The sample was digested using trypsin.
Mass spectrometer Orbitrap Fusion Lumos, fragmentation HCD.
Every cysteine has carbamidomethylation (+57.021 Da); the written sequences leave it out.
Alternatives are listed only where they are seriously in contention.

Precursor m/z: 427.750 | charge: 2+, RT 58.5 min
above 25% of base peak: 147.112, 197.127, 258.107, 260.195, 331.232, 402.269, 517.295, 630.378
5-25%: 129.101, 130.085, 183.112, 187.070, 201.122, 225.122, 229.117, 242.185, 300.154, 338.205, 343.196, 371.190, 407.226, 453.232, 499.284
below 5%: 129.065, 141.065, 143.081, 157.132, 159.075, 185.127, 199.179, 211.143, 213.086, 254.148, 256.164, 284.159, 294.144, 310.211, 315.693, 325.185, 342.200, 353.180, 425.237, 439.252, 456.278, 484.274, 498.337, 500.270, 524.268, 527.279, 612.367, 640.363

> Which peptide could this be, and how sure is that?
[-17.0265]-QLLDAALK (confident, 99%)

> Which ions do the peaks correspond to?
129.101 y1-H2O
130.085 y1-NH3
143.081 internal AA
147.112 y1
157.132 internal AL-CO
159.075 internal DA-CO
185.127 internal AL
187.070 internal DA
197.127 a2
201.122 internal LD-CO
225.122 b2
229.117 internal LD
242.185 y2-H2O
256.164 internal AAL
258.107 internal DAA
260.195 y2
300.154 internal LDA
310.211 a3
315.693 y6++
331.232 y3
338.205 b3
342.200 internal LLD
371.190 internal LDAA
402.269 y4
425.237 a4
453.232 b4
499.284 y5-H2O
500.270 y5-NH3
517.295 y5
524.268 b5
612.367 y6-H2O
630.378 y6

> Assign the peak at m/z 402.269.
mz=402.269; ion=y4; description=the last 4 residues (AALK), charge 1+

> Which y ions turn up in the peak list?
y1, y2, y3, y4, y5 and y6.